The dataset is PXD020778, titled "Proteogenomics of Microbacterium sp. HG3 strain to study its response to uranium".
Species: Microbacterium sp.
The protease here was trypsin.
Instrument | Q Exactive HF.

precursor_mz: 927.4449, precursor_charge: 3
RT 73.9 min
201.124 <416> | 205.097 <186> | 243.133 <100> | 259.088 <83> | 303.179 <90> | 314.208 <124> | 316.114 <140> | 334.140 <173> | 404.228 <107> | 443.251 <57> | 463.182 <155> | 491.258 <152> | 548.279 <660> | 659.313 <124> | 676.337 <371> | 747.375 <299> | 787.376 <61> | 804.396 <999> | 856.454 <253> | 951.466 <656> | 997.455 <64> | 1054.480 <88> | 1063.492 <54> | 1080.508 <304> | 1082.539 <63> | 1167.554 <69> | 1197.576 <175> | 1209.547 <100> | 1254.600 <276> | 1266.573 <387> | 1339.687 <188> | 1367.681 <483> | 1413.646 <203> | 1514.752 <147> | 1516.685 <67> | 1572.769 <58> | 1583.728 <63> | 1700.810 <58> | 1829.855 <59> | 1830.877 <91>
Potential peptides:
  SILEQERPEDGIFGEEFGAQGSTQR: 0.99
Mods: none; Molecular formula: C118H182N34O44; Calculated monoisotopic mass: 2779.3049 Da; Matched intensity: 92%; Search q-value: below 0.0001; Observed mass: 2779.313 Da
Peaks accounted for:
201.124 b2
205.097 int(FG)
243.133 int(LE)
303.179 y2
314.208 b3
316.114 int(GEE)
334.140 int(FGE)
404.228 y3
443.251 b4
463.182 int(FGEE)
491.258 y4
548.279 y5
659.313 y6-NH3
676.337 y6
747.375 y7
787.376 y8-NH3
804.396 y8
856.454 b7
951.466 y9
1080.508 y10
1082.539 b9
1197.576 b10
1209.547 y11
1254.600 b11
1266.573 y12
1339.687 a12
1367.681 b12
1413.646 y13
1514.752 b13
1700.810 b15
1829.855 b16